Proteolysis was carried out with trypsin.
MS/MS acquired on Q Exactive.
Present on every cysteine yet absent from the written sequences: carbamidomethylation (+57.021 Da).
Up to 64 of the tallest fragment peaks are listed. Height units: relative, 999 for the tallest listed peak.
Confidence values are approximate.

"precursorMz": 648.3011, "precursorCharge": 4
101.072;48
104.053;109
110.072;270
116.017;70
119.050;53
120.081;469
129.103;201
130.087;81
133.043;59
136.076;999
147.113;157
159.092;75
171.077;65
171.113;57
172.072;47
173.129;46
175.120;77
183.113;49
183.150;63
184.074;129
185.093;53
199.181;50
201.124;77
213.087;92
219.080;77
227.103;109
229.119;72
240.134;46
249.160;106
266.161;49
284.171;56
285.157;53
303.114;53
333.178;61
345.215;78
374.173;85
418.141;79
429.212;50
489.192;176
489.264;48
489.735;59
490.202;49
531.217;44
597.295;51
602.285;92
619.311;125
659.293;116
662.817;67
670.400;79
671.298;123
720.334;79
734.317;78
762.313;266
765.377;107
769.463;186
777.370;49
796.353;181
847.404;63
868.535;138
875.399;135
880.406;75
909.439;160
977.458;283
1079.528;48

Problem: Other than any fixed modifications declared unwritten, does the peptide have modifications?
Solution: No, none to report.

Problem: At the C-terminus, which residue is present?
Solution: Lysine (K).

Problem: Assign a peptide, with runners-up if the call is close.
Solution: IPEFDCLYLDMNGIIHNCTHK (99%)

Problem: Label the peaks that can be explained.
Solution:
136.08	imm(Y)
120.08	imm(F)
110.07	imm(H)
762.31	b6
129.10	y1-H2O
796.35	y6
909.44	y7
147.11	y1
875.40	b7
659.29	y5
104.05	imm(M)
227.10	int(PE)
602.29	b5
374.17	int(PEF)
130.09	y1-NH3
720.33	y12++
418.14	int(DMNG)
734.32	a6
201.12	int(LD-CO)
229.12	int(LD)
662.82	y11++
183.15	a2
847.40	a7
133.04	imm(C(cam))
171.11	int(GI)
284.17	y2
285.16	int(NGI)
303.11	int(MNG)
597.30	y10++
266.16	y2-H2O
172.07	int(NG)

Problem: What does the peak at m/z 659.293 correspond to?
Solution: Ion y5 is the peak at m/z 659.293: the last 5 residues (NCTHK), charge 1+.